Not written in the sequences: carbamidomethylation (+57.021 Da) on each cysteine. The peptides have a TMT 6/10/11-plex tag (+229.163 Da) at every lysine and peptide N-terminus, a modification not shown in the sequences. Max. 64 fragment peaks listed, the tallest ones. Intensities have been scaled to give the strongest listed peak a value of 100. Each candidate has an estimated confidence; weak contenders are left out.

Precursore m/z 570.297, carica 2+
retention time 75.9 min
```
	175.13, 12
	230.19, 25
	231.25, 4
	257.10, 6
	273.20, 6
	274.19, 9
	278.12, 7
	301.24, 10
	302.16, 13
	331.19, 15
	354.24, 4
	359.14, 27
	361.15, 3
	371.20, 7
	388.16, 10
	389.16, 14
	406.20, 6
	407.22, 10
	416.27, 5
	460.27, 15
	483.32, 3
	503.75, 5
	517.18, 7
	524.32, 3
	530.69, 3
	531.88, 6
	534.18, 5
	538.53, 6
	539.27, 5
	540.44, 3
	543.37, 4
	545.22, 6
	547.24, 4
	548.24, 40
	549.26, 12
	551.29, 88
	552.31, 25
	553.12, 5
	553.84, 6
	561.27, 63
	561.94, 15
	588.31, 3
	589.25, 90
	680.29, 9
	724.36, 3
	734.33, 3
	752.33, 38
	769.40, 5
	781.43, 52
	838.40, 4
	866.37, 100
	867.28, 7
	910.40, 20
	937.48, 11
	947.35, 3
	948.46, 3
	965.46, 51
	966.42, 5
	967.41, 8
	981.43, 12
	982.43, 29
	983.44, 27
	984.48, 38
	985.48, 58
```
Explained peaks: [(866.37, "b5"), (589.25, "b3"), (551.29, "y4"), (781.43, "y6"), (965.46, "b6"), (752.33, "b4"), (359.14, "b1"), (552.31, "y4 iso1"), (331.19, "a1"), (460.27, "b2"), (175.13, "y1"), (937.48, "a6"), (388.16, "y3"), (274.19, "y2"), (680.29, "y5"), (371.20, "y3-NH3"), (867.28, "b5 iso1"), (257.10, "y2-NH3"), (966.42, "b6 iso1"), (534.18, "y4-NH3"), (838.40, "a5"), (724.36, "a4"), (734.33, "b4-H2O")]
Top candidate: ETEYNVR (very strong)
Mods: only the fixed ones; Molecular formula: C46[13C]4H79N12[15N]O17; Share of listed intensity explained: 54%; Taxon: Rattus norvegicus; Measured neutral mass: 1138.579 Da; Residues whose order the peaks leave open: none

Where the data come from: Species sampled: Rattus norvegicus. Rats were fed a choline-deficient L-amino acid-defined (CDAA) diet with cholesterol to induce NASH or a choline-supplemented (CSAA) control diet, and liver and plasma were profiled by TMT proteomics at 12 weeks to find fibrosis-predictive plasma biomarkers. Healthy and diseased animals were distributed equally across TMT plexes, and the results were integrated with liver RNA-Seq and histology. Recorded for this sample: strain: Han Wistar (RjHan:WI); time: 12 weeks on diet; diet: CDAA and CSAA animals mixed in one TMT plex. The digesting enzyme was trypsin. Instrument = Orbitrap Fusion Lumos; fragmentation = CID. Fragment tolerance: 0.5 m/z.